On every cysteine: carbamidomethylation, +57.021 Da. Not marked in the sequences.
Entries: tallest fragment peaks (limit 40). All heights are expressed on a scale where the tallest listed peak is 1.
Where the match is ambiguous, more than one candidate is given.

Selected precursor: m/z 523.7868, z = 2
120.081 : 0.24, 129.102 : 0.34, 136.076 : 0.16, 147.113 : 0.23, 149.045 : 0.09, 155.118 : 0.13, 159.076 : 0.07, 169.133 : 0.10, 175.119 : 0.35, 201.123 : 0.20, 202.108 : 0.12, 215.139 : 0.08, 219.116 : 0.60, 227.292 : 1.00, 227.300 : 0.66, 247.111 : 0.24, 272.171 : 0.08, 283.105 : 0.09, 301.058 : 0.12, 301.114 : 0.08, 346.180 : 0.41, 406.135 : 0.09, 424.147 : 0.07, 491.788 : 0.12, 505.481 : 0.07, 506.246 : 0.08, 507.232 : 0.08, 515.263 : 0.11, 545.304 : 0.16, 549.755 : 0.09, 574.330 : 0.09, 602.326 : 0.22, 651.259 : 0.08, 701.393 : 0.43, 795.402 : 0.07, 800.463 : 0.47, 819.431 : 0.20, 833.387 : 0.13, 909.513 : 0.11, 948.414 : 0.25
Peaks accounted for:
- y1-H2O, 129.102
- y1, 147.113
- a2, 219.116
- b2, 247.111
- b3, 346.180
- parent-CH4SO(2+), 491.788
- y6, 545.304
- y7, 602.326
- y8, 701.393
- y9, 800.463
Potential peptides:
1. M(+15.99)VVVGNGAVGK	confident
Chemical formula: C44H79N13O14S
Calculated monoisotopic mass: 1045.5590 Da
From protein: Ras-related protein Rab-23 (RAB23, Q9ULC3)
Precursor neutral mass: 1045.559 Da
Order not fixed by the main ion series: M1-V2, N6-G10

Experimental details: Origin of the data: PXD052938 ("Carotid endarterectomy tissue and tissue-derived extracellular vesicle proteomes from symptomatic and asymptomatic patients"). Taxonomy: Homo sapiens. The peptides result from digestion with trypsin. Fragmentation was carried out by HCD, with Orbitrap Exploris 480 as the instrument.